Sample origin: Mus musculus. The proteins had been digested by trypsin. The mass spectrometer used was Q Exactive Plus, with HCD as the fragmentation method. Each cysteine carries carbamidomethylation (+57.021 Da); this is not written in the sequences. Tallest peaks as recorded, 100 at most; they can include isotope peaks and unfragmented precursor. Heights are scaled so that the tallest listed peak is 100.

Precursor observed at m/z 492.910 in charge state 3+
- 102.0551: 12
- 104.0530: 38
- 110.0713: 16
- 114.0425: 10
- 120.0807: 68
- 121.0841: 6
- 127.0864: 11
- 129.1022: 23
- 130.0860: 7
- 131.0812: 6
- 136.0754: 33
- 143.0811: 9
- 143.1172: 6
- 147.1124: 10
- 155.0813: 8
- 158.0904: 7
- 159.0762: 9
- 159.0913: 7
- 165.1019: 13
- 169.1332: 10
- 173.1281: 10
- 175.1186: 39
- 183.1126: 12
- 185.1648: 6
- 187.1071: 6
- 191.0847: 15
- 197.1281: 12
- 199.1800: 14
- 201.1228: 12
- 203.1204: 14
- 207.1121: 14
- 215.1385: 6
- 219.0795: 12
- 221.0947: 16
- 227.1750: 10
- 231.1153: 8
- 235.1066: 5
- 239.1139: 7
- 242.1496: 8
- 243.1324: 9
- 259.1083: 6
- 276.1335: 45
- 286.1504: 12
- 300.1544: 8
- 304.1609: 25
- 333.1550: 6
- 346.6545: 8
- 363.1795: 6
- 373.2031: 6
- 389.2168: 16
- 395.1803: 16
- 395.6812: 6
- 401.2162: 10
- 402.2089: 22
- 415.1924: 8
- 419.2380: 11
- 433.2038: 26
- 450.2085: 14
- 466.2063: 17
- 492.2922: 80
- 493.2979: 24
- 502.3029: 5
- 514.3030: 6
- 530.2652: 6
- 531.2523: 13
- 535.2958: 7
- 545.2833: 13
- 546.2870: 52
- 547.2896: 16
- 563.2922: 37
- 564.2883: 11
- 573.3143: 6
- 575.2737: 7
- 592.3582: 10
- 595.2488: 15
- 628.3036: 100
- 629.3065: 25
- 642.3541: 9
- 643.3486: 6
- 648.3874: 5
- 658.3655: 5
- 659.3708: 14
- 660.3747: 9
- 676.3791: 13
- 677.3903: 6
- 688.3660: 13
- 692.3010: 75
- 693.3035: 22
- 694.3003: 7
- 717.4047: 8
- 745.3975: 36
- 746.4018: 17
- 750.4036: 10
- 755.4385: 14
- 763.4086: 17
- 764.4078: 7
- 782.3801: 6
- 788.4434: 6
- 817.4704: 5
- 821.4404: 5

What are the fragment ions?
| m/z | ion |
|---|---|
| 102.0551 | imm E |
| 104.0530 | imm M |
| 120.0807 | imm F |
| 121.0841 | imm F M+1 |
| 158.0904 | y1-NH3 |
| 175.1186 | y1 |
| 259.1083 | b2-NH3 |
| 276.1335 | b2 |
| 300.1544 | int. LEG |
| 346.6545 | y6²⁺ |
| 363.1795 | y7-CH4SO²⁺ |
| 389.2168 | b3 |
| 395.1803 | y7²⁺ |
| 395.6812 | y7²⁺ M+1 |
| 402.2089 | y4-CH4SO |
| 466.2063 | y4 |
| 502.3029 | b4 |
| 531.2523 | y5-CH4SO |
| 595.2488 | y5 |
| 628.3036 | y6-CH4SO |
| 629.3065 | y6-CH4SO M+1 |
| 688.3660 | b6 |
| 692.3010 | y6 |
| 693.3035 | y6 M+1 |
| 782.3801 | y8-CH4SO |

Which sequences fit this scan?
FQILEGPPESM[+15.9949]GR
How sure: 99%